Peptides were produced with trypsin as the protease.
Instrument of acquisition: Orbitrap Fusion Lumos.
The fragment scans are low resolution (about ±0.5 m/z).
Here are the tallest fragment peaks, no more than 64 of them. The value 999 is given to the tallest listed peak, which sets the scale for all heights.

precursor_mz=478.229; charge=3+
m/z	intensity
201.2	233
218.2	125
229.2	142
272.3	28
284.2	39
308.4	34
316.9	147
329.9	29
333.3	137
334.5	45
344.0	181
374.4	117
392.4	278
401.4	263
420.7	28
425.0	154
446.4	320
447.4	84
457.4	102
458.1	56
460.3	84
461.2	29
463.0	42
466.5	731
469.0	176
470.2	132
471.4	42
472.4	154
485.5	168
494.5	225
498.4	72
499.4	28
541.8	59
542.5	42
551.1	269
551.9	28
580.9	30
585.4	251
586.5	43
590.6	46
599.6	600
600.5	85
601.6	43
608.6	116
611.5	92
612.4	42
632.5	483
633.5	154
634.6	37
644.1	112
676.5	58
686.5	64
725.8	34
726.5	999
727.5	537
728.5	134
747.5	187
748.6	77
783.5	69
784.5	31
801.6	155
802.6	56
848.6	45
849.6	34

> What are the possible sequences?
1) RDPTDTDWLDAK, probability 99%

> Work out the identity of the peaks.
218.2: y2 +AK
333.3: y3 +D
446.4: y4 +L
632.5: y5 +W
316.9: y5++
747.5: y6 +D
374.4: y6++
848.6: y7 +T
425.0: y7++
272.3: b2 +RD
585.4: b5 +PTD
686.5: b6 +T
344.0: b6++
801.6: b7 +D
401.4: b7++
494.5: b8++ +W
551.1: b9++ +L
608.6: b10++ +D
644.1: b11++ +A
783.5: b7-H2O
392.4: b7-H2O++
485.5: b8-H2O++
599.6: b10-H2O++
472.4: p-H2O+++
447.4: y4 iso1
586.5: b5 iso1
633.5: y5 iso1
748.6: y6 iso1
784.5: b7-H2O iso1
802.6: b7 iso1